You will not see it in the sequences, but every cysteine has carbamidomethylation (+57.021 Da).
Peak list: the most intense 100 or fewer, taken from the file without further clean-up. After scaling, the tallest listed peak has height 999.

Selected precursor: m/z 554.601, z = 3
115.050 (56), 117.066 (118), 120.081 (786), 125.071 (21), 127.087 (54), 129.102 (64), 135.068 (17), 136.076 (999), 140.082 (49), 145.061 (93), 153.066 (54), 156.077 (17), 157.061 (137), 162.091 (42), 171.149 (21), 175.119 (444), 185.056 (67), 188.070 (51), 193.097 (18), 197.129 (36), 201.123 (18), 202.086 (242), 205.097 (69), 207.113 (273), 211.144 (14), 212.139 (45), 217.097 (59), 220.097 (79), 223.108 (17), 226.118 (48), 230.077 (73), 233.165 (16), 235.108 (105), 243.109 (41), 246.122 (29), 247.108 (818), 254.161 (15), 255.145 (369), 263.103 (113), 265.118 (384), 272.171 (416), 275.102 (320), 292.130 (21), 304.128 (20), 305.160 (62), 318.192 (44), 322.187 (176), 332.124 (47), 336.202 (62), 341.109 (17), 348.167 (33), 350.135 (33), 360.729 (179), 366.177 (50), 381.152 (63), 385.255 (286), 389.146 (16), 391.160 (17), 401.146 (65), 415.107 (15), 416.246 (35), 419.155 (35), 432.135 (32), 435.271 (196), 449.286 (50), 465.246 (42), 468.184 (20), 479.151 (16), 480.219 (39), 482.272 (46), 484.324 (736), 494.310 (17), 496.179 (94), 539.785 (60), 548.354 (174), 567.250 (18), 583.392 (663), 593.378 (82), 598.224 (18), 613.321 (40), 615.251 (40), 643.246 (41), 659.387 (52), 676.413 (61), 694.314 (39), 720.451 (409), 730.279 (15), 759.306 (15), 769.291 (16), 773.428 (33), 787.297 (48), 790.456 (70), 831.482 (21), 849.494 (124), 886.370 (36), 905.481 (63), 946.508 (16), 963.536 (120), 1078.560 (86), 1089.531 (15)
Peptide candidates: {"EYGSFDNEHVVLPR": 0.99}
Calculated monoisotopic mass: 1660.7845 Da; Bond coverage: 11 of 13; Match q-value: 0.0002; Protein match: Hexokinase-2 (HXK2, P04807); Residues: 269-282; Protein's organism: Saccharomyces cerevisiae; Order not shown by the fragments: E1-G3
Interpreted peaks: 175.119 -> y1+, 272.171 -> y2+, 385.255 -> y3+, 484.324 -> y4+, 583.392 -> y5+, 720.451 -> y6+, 360.729 -> y6++, 849.494 -> y7+, 963.536 -> y8+, 482.272 -> y8++, 1078.560 -> y9+, 539.785 -> y9++, 613.321 -> y10++, 350.135 -> b3+, 254.161 -> y2-H2O+, 255.145 -> y2-NH3+, 831.482 -> y7-H2O+, 416.246 -> y7-H2O++, 946.508 -> y8-NH3+, 275.102 -> b2-H2O+, 332.124 -> b3-H2O+, 419.155 -> b4-H2O+, 265.118 -> a2+, 117.066 -> int GS-CO, 145.061 -> int GS, 207.113 -> int SF-CO, 211.144 -> int LP, 217.097 -> int SF-H2O, 230.077 -> int DN, 235.108 -> int SF, 263.103 -> int FD, 292.130 -> int GSF, 336.202 -> int HVV, 348.167 -> int EHV-H2O, 366.177 -> int EHV, 381.152 -> int NEH, 449.286 -> int HVVL, 465.246 -> int EHVV, 480.219 -> int NEHV, 496.179 -> int DNEH, 120.081 -> imm F, 136.076 -> imm Y

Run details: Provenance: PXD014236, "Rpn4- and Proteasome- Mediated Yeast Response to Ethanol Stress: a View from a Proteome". Species: Saccharomyces cerevisiae. Cells lysed by sonication in ProteaseMAX, reduced, alkylated, trypsin digested, desalted on Oasis HLB. Nano LC C18 (120 min gradient) on Q Exactive HF, DDA top 15. Recorded for this sample: medium: YPD. Digest: trypsin. The measurements were made on Q Exactive HF.